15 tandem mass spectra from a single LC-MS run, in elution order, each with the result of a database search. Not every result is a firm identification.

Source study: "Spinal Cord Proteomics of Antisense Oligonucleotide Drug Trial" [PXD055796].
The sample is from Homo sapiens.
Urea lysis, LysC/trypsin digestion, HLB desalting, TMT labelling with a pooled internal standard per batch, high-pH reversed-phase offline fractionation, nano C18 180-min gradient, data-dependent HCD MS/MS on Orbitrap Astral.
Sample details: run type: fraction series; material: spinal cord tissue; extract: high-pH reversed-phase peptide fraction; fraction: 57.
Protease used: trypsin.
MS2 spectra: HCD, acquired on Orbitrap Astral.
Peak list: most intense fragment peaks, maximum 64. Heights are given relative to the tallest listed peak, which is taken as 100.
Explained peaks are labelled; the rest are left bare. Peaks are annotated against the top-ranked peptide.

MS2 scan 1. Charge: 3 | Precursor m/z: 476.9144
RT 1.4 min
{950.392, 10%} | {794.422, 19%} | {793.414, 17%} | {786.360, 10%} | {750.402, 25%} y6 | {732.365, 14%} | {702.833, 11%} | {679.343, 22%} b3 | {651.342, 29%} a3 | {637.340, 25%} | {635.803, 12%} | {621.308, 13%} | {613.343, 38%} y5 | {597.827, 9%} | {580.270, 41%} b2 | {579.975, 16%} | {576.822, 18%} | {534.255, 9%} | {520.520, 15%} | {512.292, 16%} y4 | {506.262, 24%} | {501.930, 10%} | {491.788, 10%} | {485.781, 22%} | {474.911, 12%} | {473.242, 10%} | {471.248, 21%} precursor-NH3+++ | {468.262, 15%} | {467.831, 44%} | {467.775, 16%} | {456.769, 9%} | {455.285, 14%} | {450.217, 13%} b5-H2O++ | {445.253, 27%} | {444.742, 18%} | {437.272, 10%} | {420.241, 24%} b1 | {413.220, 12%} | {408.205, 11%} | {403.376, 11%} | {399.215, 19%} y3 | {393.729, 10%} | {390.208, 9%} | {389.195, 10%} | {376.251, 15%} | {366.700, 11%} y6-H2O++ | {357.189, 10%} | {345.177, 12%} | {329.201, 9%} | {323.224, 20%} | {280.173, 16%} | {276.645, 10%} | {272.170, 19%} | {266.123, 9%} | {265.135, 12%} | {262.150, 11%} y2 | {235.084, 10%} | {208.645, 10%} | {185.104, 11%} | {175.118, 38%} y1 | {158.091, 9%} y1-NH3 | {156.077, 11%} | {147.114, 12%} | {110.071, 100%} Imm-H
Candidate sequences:
1. [TMTpro]-DC[Carbamidomethyl]VHTLHSR, high, 99%

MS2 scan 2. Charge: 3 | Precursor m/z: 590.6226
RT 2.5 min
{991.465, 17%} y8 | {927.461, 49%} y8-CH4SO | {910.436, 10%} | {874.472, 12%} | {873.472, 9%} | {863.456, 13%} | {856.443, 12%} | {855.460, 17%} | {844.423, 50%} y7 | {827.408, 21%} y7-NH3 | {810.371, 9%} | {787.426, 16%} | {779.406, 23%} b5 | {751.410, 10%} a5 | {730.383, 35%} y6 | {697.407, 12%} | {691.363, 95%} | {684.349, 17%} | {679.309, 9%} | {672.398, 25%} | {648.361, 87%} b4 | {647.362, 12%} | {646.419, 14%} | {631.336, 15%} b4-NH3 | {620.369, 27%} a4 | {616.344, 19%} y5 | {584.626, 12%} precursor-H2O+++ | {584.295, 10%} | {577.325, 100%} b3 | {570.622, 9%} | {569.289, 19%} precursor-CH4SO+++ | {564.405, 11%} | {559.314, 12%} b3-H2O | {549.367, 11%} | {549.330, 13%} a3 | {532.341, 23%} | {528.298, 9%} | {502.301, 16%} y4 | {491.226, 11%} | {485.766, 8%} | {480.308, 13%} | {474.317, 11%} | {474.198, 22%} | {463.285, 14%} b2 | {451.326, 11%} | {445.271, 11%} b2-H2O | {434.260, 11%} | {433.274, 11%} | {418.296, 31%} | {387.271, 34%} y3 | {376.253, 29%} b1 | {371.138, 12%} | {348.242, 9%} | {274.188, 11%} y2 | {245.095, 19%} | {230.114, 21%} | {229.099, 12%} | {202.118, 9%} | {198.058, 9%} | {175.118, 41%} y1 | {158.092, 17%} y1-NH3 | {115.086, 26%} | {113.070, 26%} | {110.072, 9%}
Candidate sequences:
1. [TMTpro]-ASNAMM[Oxidation]NNNDLVR, high, 99%

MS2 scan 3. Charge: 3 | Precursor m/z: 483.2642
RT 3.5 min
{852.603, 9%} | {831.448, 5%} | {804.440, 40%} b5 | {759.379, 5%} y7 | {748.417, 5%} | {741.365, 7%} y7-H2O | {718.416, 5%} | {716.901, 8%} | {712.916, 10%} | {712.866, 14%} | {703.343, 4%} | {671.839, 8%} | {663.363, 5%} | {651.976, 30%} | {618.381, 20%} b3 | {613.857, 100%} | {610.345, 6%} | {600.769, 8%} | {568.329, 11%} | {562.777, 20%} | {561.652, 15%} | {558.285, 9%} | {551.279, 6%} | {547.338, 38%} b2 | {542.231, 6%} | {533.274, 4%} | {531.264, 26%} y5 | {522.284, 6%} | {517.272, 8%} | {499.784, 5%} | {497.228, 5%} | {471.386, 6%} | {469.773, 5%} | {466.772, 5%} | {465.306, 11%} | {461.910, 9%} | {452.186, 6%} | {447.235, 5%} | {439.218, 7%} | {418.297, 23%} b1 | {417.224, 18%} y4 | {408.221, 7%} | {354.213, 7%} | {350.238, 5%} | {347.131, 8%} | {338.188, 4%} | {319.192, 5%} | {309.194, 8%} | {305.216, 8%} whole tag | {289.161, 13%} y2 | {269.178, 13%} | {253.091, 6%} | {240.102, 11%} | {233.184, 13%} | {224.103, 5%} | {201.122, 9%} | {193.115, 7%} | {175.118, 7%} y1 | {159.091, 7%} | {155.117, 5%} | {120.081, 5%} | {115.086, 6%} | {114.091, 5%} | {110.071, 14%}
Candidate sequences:
1. [TMTpro]-IEAADLNGANR, high, 99%

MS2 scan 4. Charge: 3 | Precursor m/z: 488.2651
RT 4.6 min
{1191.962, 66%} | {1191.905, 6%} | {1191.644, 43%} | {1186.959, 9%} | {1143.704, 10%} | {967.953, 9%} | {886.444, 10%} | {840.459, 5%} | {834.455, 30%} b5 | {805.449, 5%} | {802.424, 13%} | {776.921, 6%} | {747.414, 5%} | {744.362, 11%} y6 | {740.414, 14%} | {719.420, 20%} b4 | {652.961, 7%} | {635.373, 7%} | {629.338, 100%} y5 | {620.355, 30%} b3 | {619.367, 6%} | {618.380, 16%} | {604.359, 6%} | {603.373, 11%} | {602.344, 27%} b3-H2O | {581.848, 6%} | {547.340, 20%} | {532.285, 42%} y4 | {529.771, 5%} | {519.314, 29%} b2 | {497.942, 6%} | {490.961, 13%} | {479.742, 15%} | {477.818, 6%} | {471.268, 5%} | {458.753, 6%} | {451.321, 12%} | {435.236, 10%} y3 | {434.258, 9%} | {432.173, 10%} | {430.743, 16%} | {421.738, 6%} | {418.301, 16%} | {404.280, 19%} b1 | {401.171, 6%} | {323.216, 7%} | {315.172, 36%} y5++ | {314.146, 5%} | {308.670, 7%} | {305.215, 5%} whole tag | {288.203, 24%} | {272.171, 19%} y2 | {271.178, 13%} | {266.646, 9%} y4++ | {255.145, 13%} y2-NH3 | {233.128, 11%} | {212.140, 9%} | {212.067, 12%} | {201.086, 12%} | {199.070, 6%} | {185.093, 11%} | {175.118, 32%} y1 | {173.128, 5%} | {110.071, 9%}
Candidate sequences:
1. [TMTpro]-VDTVDPPYPR, high, 99%

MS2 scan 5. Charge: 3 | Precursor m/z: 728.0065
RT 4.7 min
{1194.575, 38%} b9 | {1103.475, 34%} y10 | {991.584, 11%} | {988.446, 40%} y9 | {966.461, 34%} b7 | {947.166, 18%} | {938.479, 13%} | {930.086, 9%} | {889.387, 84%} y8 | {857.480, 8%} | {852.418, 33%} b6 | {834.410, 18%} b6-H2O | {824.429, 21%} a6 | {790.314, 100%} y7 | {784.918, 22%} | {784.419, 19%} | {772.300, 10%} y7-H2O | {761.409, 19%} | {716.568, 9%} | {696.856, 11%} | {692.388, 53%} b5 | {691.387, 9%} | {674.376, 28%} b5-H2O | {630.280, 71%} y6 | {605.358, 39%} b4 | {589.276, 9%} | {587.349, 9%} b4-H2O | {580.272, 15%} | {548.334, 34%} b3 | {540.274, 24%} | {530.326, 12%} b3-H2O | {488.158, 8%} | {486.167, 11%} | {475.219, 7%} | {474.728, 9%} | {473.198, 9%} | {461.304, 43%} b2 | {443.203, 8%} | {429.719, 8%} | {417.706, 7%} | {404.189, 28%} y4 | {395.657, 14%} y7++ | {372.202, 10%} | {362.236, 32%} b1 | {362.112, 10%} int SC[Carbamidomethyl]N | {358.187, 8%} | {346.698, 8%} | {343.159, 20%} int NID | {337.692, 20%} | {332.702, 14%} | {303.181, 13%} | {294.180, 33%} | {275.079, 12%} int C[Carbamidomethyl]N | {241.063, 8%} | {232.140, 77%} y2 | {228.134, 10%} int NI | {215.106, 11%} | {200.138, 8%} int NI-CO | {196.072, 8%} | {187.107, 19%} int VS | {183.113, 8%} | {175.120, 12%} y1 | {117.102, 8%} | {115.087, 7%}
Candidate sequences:
1. [TMTpro]-GVSGSC[Carbamidomethyl]NIDVVC[Carbamidomethyl]PEGDGR, high, 99%

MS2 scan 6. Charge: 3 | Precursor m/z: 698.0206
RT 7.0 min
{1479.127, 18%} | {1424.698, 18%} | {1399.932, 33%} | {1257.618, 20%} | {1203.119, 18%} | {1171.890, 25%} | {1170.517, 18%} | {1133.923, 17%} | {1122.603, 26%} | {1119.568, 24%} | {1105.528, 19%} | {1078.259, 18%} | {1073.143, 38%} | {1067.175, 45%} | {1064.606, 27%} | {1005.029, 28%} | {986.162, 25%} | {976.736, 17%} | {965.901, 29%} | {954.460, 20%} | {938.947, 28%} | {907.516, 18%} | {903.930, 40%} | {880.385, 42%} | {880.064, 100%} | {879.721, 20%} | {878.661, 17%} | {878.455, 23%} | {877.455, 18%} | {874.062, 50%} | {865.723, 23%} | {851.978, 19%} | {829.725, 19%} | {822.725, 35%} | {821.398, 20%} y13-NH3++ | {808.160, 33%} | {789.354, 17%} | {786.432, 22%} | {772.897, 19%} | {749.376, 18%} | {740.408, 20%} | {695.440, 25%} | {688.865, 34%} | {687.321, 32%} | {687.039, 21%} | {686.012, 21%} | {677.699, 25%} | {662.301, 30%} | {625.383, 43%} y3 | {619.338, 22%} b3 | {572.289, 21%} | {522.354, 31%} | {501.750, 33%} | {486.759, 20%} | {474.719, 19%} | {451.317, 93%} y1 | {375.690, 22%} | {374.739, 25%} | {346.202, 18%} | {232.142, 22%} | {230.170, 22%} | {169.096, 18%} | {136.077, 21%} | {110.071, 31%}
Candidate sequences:
1. [TMTpro]-EGQMESVEAAMSSK[TMTpro], low, 60%
2. anything else, low, 40%

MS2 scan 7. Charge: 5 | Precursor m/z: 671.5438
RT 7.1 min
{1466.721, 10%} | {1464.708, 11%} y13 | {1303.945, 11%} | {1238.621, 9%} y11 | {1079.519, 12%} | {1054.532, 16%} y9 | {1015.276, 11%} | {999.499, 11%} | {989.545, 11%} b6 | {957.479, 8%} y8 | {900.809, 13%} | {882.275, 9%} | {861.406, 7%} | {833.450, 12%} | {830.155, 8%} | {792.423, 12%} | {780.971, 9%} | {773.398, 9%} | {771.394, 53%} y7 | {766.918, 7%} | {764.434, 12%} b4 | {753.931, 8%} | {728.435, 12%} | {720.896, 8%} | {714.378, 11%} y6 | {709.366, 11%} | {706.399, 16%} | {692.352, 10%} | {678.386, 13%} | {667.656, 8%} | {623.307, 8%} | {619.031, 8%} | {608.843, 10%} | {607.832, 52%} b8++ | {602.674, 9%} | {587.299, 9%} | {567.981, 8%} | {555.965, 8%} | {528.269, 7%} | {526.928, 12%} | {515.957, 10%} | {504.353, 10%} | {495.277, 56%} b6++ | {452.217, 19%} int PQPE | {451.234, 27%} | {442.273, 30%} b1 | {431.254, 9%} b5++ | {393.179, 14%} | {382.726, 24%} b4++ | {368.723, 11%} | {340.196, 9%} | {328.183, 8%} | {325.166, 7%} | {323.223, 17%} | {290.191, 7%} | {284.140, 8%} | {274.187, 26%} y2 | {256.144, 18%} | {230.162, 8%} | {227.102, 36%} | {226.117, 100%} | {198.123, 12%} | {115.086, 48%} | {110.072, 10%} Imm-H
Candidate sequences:
1. [TMTpro]-HPPQPQPQPQPQPQPEPSPWGPLDDVR, fairly high, 90%

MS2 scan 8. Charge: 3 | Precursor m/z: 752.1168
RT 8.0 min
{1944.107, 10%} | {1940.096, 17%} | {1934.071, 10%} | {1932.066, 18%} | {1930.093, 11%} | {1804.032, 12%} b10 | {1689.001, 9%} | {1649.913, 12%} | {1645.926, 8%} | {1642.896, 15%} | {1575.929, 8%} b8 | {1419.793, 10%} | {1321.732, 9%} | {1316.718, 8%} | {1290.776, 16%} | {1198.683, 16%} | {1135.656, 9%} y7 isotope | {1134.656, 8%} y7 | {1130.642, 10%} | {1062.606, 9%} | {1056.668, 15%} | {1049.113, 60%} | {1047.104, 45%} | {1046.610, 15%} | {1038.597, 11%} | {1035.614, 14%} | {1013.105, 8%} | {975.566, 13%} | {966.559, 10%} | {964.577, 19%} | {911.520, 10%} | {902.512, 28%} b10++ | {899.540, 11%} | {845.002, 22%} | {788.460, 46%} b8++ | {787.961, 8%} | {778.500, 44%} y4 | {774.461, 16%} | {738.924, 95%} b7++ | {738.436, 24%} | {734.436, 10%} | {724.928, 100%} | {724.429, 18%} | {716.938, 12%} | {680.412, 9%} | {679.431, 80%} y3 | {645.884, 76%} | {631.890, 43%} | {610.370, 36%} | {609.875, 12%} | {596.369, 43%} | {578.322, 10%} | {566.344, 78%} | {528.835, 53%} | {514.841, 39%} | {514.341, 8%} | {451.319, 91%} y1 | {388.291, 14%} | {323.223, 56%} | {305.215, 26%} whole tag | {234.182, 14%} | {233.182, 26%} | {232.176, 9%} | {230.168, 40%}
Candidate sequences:
1. [TMTpro]-K[TMTpro]VM[Oxidation]HLQDVEVK[TMTpro], fairly high, 85%
2. anything else, very low, 15%

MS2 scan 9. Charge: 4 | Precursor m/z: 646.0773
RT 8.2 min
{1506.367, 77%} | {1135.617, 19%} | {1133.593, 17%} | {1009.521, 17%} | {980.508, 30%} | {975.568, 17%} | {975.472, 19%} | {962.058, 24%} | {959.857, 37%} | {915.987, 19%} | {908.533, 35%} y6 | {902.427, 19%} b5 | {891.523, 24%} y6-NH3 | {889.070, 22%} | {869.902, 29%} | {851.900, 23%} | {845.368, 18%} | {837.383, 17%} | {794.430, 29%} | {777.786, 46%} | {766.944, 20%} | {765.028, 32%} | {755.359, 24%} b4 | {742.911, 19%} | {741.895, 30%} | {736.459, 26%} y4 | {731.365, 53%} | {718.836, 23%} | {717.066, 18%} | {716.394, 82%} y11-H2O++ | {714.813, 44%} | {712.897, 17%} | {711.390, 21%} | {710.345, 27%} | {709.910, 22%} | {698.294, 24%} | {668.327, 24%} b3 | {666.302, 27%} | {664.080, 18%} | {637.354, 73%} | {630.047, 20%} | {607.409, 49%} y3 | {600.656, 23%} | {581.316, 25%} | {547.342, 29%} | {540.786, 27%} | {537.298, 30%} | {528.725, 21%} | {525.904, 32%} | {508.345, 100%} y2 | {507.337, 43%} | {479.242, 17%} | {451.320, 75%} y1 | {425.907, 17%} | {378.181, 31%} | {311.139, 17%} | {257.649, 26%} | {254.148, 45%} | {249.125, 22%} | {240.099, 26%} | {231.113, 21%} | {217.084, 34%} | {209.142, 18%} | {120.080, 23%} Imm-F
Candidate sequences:
1. [TMTpro]-M[Oxidation]TDSFTEQADQVTAEVGK[TMTpro], fairly high, 90%

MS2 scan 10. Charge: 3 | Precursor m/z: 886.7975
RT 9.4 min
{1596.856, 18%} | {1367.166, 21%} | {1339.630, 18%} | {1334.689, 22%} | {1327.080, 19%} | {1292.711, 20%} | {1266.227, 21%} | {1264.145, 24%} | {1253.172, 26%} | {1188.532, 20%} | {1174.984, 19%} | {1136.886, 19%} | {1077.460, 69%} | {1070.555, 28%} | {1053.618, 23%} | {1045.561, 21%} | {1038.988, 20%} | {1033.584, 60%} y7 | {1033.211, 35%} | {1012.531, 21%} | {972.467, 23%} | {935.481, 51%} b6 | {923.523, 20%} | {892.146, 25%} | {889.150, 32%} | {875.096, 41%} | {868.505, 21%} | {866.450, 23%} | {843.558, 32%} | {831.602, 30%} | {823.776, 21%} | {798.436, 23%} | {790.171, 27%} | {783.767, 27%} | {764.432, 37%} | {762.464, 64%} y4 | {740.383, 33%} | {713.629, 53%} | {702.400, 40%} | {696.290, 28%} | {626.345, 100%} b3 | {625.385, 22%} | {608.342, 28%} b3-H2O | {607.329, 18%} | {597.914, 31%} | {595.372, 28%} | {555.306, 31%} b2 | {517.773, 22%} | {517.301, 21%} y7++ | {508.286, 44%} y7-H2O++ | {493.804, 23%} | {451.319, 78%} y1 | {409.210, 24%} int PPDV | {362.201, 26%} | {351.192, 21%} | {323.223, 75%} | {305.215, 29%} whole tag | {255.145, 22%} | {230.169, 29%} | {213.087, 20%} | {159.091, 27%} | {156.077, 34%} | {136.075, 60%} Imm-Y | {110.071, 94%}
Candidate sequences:
1. [TMTpro]-YSAPPDVYLDEAPSSPDVK[TMTpro], fairly high, 90%

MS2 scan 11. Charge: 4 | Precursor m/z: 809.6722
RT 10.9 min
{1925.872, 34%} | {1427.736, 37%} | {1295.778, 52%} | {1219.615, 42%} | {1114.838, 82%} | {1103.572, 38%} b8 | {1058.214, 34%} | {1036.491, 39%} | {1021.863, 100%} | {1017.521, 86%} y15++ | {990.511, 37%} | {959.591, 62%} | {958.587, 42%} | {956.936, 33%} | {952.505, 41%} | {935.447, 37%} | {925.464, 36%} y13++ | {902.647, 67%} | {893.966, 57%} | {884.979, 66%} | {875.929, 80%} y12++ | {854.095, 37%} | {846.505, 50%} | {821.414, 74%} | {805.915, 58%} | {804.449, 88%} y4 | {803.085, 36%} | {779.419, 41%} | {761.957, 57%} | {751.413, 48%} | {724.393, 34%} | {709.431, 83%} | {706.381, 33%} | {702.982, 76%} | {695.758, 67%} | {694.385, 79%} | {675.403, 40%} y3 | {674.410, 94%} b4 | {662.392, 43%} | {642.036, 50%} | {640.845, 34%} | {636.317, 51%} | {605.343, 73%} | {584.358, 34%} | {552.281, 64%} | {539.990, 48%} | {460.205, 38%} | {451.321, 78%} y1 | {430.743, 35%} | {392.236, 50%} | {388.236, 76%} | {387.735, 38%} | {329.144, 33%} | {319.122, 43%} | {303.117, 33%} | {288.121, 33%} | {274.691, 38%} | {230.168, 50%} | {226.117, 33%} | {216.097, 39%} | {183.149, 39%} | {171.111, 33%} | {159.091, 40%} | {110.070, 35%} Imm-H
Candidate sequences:
1. [TMTpro]-AGLQEGDQVLAVNDVDFQDIEHSK[TMTpro], fairly high, 90%

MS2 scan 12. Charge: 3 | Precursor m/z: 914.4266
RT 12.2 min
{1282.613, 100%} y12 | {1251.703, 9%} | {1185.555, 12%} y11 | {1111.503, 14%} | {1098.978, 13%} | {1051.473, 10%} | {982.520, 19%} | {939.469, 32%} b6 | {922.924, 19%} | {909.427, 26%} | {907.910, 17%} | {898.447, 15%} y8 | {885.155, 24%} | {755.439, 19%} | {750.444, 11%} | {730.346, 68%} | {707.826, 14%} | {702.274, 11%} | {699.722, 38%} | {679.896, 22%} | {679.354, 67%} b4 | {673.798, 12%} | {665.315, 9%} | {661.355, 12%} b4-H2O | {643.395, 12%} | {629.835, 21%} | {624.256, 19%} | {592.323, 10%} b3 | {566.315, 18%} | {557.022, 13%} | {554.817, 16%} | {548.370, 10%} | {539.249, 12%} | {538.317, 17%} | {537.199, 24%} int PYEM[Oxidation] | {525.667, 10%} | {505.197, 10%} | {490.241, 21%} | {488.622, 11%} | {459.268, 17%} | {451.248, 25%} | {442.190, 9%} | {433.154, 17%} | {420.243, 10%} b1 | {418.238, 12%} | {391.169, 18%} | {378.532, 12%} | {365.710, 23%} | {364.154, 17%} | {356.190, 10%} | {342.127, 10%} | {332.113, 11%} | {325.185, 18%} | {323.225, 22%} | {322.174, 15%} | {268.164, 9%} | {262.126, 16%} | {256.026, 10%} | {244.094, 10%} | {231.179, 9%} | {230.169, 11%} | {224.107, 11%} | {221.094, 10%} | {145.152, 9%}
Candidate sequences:
1. [TMTpro]-DTASPYEM[Oxidation]MLPSEAGFAEYVGR, low, 45%
2. [TMTpro]-DTASPYEMM[Oxidation]LPSEAGFAEYVGR, low, 45%
Same sequence; the site is what is uncertain.

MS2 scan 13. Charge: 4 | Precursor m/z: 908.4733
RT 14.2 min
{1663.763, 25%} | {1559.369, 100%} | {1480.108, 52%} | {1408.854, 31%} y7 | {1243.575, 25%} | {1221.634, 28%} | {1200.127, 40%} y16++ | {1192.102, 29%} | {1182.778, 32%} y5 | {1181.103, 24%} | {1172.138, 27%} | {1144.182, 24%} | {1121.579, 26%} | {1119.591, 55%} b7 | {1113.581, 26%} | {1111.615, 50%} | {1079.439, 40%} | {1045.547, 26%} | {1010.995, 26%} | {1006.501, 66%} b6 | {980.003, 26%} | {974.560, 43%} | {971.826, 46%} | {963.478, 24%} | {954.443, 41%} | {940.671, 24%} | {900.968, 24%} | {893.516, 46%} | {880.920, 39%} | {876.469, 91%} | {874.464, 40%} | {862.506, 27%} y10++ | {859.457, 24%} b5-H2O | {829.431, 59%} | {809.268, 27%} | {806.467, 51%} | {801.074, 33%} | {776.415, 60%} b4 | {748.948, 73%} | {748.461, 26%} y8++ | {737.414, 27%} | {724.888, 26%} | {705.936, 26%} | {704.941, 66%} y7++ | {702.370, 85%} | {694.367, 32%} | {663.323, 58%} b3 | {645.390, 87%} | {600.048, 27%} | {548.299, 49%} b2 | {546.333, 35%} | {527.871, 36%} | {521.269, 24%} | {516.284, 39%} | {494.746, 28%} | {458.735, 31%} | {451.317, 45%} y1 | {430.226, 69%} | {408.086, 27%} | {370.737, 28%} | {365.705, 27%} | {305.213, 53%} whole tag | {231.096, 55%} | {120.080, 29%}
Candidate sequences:
1. [TMTpro]-NEDLTELLNGMDEELDSPEELGK[TMTpro]K[TMTpro], fairly high, 90%

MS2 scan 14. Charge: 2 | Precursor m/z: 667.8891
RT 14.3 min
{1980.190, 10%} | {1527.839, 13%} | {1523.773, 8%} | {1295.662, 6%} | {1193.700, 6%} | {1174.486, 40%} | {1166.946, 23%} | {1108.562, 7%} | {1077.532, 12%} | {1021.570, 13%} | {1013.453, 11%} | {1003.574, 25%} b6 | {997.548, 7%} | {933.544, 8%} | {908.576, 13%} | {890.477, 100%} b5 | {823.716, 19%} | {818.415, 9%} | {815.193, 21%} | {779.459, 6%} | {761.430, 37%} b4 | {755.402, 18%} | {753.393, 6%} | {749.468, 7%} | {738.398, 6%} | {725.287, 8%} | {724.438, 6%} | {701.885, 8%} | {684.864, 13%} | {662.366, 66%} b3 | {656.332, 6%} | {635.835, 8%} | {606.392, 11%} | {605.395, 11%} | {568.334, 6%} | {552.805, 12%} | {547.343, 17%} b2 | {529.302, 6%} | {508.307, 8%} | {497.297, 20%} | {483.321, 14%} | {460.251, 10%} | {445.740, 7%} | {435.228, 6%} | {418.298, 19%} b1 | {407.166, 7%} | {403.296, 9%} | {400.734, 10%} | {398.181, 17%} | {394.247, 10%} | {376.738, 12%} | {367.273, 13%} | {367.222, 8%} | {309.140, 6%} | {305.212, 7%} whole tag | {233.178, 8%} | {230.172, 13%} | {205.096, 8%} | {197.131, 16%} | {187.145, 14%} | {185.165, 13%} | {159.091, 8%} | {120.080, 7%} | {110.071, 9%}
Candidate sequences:
1. [TMTpro]-IEDVEITLV, high, 99%

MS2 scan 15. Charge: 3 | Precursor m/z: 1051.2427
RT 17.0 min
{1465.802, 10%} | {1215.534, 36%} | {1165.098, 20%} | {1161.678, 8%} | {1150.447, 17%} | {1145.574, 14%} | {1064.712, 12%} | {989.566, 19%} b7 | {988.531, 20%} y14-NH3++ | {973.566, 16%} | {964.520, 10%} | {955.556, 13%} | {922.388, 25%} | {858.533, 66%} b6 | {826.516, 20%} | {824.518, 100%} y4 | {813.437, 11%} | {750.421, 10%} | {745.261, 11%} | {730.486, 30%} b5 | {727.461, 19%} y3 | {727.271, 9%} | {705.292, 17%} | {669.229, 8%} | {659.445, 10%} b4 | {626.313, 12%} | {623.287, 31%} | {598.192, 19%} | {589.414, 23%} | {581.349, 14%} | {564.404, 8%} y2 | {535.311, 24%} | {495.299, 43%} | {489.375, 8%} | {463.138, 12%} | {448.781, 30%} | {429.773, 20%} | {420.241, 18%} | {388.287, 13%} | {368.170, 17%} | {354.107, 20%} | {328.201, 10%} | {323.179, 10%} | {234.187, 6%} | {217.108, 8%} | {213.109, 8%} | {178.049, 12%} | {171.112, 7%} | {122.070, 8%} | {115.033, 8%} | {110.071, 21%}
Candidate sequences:
1. [TMTpro]-IGIAAQMLGLAQGC[Carbamidomethyl]FDYTIPYIK[TMTpro], fairly high, 90%